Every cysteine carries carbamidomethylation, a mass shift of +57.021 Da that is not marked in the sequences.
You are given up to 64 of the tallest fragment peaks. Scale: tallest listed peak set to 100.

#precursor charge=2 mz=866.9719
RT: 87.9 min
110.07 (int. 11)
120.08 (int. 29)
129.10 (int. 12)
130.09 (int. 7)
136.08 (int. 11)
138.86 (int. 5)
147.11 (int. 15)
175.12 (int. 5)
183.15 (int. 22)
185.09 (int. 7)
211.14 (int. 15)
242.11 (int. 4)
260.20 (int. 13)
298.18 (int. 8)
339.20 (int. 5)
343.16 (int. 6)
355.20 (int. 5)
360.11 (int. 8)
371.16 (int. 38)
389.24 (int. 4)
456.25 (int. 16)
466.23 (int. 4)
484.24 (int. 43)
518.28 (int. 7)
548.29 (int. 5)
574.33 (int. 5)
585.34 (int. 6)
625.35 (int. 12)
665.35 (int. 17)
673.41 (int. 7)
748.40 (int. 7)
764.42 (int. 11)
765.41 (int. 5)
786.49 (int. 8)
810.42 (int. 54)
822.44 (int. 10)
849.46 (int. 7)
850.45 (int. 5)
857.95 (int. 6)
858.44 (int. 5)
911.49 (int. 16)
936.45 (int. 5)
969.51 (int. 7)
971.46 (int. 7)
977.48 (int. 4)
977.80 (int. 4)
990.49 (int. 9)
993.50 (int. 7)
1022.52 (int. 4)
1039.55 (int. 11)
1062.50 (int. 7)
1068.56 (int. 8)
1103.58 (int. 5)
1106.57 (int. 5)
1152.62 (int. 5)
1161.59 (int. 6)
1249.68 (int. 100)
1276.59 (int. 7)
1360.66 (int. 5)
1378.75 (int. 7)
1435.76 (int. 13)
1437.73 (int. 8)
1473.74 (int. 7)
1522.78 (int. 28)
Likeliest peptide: LPSGEPLQFVFEEIK
Reliability: 90%
Modifications: none
Calculated monoisotopic mass: 1731.9083 Da
Error: +12.1 ppm
Matched intensity: 77%
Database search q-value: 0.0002
Species: Mus musculus
Precursor neutral mass: 1731.929 Da
Residues whose order the peaks leave open: none
Fragment matches:
110.07 (int. 11) = unknown
120.08 (int. 29) = imm. F
129.10 (int. 12) = y1-H2O
130.09 (int. 7) = y1-NH3
136.08 (int. 11) = unknown
138.86 (int. 5) = unknown
147.11 (int. 15) = y1
175.12 (int. 5) = unknown
183.15 (int. 22) = a2
185.09 (int. 7) = int(PS)
211.14 (int. 15) = b2
242.11 (int. 4) = int(PSG)
260.20 (int. 13) = y2
298.18 (int. 8) = b3
339.20 (int. 5) = int(PLQ)
343.16 (int. 6) = unknown
355.20 (int. 5) = b4
360.11 (int. 8) = unknown
371.16 (int. 38) = int(PSGE)
389.24 (int. 4) = y3
456.25 (int. 16) = y7²⁺
466.23 (int. 4) = b5-H2O
484.24 (int. 43) = b5
518.28 (int. 7) = y4
548.29 (int. 5) = unknown
574.33 (int. 5) = unknown
585.34 (int. 6) = int(PLQFV)
625.35 (int. 12) = y10²⁺
665.35 (int. 17) = y5
673.41 (int. 7) = unknown
748.40 (int. 7) = unknown
764.42 (int. 11) = y6
765.41 (int. 5) = unknown
786.49 (int. 8) = unknown
810.42 (int. 54) = y14²⁺
822.44 (int. 10) = b8
849.46 (int. 7) = unknown
850.45 (int. 5) = unknown
857.95 (int. 6) = parent-H2O²⁺
858.44 (int. 5) = parent-NH3²⁺
911.49 (int. 16) = y7
936.45 (int. 5) = unknown
969.51 (int. 7) = b9
971.46 (int. 7) = unknown
977.48 (int. 4) = unknown
977.80 (int. 4) = unknown
990.49 (int. 9) = unknown
993.50 (int. 7) = unknown
1022.52 (int. 4) = y8-NH3
1039.55 (int. 11) = y8
1062.50 (int. 7) = unknown
1068.56 (int. 8) = b10
1103.58 (int. 5) = unknown
1106.57 (int. 5) = unknown
1152.62 (int. 5) = y9
1161.59 (int. 6) = unknown
1249.68 (int. 100) = y10
1276.59 (int. 7) = unknown
1360.66 (int. 5) = unknown
1378.75 (int. 7) = y11
1435.76 (int. 13) = y12
1437.73 (int. 8) = unknown
1473.74 (int. 7) = b13
1522.78 (int. 28) = y13

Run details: Derived from Mus musculus. The sample: material: primary myoblasts; genotype: floxed control (Tnf flox); time: 2 days differentiation; extract: cytoplasmic protein fraction. The protein sample was treated with trypsin for digestion. MS2 spectra: HCD, acquired on Orbitrap Exploris 480.